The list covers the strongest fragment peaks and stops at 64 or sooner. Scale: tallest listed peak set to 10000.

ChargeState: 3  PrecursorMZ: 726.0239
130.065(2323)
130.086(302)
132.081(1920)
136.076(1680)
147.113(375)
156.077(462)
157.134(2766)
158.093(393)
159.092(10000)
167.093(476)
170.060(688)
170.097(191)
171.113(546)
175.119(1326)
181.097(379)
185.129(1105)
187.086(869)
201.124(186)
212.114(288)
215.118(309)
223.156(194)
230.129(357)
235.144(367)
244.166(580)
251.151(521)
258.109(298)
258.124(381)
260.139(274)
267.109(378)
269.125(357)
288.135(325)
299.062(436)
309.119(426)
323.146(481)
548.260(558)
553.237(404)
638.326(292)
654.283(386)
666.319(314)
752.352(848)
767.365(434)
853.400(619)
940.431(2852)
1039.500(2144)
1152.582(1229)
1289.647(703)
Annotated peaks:
| m/z | ion |
|---|---|
| 175.119 | y1 |
| 548.260 | y4 |
| 752.352 | y6 |
| 853.400 | y7 |
| 940.431 | y8 |
| 1039.500 | y9 |
| 1152.582 | y10 |
| 1289.647 | y11 |
| 185.129 | b2 |
| 158.093 | y1-NH3 |
| 157.134 | a2 |
| 223.156 | HL-CO internal |
| 230.129 | AW-CO internal |
| 251.151 | HL internal |
| 258.109 | QE internal |
| 258.124 | AW internal |
| 260.139 | WT-CO internal |
| 267.109 | EH internal |
| 288.135 | WT internal |
| 159.092 | immonium W |
Candidate peptides:
1. LAWTGTQEHLVSTGFNQMR | 0.99
Modifications: none | Elemental formula: C95H146N28O29S | Theoretical neutral mass: 2175.0531 Da | Mass error: -1.5 ppm | Share of listed intensity explained: 64% | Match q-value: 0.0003 | Organism: Equus caballus | Order not fixed by the main ion series: L1-A2, W3-E8, G14-F15, N16-M18

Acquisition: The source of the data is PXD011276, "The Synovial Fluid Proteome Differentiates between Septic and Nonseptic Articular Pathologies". Species: Equus caballus. The sample: material: synovial fluid; health: healthy; collection: post mortem, abattoir; extract: ProteoMiner low-abundance protein enrichment, on-bead tryptic digest. Protease: trypsin. The spectra were recorded on Q Exactive.